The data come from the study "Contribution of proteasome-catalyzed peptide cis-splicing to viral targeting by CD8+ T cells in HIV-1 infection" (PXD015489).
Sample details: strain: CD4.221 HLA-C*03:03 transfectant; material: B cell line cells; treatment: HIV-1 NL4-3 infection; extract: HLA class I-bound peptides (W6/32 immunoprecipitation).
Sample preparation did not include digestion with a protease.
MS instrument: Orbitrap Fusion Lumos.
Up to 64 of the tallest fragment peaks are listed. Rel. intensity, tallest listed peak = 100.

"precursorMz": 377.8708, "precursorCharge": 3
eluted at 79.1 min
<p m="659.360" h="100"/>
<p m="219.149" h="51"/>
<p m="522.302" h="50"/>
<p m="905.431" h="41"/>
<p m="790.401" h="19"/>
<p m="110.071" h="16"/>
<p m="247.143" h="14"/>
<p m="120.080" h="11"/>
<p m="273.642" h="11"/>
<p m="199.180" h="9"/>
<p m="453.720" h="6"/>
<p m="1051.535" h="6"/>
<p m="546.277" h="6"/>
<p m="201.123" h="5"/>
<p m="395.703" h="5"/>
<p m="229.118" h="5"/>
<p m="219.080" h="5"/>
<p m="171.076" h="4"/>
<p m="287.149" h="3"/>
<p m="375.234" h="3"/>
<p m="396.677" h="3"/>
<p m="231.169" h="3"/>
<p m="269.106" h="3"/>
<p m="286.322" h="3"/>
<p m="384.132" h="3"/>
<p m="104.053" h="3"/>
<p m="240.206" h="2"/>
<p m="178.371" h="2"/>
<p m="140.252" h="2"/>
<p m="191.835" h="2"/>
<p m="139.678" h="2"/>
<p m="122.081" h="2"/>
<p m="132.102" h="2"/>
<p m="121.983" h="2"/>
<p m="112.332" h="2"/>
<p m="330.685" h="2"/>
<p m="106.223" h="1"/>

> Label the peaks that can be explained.
y1: 132.102
y3: 375.234
y4: 522.302
y5: 659.360
y6: 790.401
y6++: 395.703
y7: 905.431
y2-H2O: 201.123
a2: 199.180
int ID: 229.118
int MH: 269.106
int DMH: 384.132
M immonium: 104.053
H immonium: 110.071
F immonium: 120.080

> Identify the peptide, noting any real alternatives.
LIDMHFRSL
Certainty: near certain, 99%

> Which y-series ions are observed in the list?
y1, y3, y4, y5, y6 and y7.

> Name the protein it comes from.
Fragile X messenger ribonucleoprotein 1 (FMR1, Q06787), residues 184 to 192.

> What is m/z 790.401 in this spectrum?
Identity of m/z 790.401: y6 - the last 6 residues (MHFRSL), charge 1+.